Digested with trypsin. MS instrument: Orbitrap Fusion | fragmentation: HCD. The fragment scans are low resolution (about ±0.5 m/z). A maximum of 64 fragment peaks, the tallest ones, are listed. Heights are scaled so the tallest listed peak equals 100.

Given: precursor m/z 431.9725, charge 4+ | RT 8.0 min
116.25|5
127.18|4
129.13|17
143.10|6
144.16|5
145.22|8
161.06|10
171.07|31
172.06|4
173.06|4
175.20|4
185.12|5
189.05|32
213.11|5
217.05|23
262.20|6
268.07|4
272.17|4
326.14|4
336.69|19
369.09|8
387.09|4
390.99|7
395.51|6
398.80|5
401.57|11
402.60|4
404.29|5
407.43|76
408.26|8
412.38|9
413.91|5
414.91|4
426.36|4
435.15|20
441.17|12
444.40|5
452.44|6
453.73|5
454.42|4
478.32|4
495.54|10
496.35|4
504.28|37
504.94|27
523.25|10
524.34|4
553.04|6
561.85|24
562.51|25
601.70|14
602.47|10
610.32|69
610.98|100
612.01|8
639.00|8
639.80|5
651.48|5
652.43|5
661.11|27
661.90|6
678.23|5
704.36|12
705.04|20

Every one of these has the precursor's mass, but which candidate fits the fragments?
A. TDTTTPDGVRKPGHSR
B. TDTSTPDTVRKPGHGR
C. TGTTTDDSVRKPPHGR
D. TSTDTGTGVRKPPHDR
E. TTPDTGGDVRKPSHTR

TDTSTPDTVRKPGHGR, labeled B. Counting the matched b and y ions gives 9 for A, 24 for B, 6 for C, 15 for D and 4 for E.

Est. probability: 0.99
Fragment matches: 407.43 = y11+++, 610.32 = y11++, 504.28 = y9++, 189.05 = a2, 661.11 = y12++, 561.85 = y10++, 217.05 = b2, 336.69 = y9+++, 441.17 = y12+++, 704.36 = y13++, 523.25 = y5, 369.09 = y3, 651.48 = y6, 453.73 = y8++, 524.34 = y5 isotope, 175.20 = y1, 426.36 = y4